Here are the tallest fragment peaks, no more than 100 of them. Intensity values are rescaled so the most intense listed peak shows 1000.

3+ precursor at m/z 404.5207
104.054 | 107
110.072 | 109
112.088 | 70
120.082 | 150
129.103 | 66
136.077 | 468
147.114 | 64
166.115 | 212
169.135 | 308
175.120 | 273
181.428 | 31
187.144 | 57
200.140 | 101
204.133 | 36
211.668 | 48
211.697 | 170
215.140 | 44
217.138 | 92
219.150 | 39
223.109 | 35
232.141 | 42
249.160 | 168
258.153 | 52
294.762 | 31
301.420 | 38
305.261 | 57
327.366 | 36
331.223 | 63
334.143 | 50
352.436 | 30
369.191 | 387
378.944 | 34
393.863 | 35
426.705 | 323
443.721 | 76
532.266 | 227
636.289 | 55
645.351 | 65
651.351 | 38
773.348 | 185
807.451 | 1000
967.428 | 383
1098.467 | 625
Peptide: LMDDNYRER - near certain
Formula: C49H78N16O18S
Calculated mass: 1210.5401 Da
Share of listed intensity explained: 42%
Cleavages seen: 5 of 8
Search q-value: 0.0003
From protein: PTS system mannose-specific EIIBCA component (manP, O31645)
Residues: 624-632
Protein's organism: Bacillus subtilis
Precursor neutral mass: 1210.540 Da
Marked peaks:
ion	m/z
immonium M	104.054
immonium R-NH3	112.088
immonium Y	136.077
y1	175.120
a2	217.138
y5(2+)	369.191
y6(2+)	426.705
y7	967.428
y8	1098.467

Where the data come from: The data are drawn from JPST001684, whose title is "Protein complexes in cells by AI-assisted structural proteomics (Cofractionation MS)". Sample from Bacillus subtilis subsp. subtilis str. 168. Sample details: strain: 168. For digestion, trypsin was used. Spectra from Q Exactive.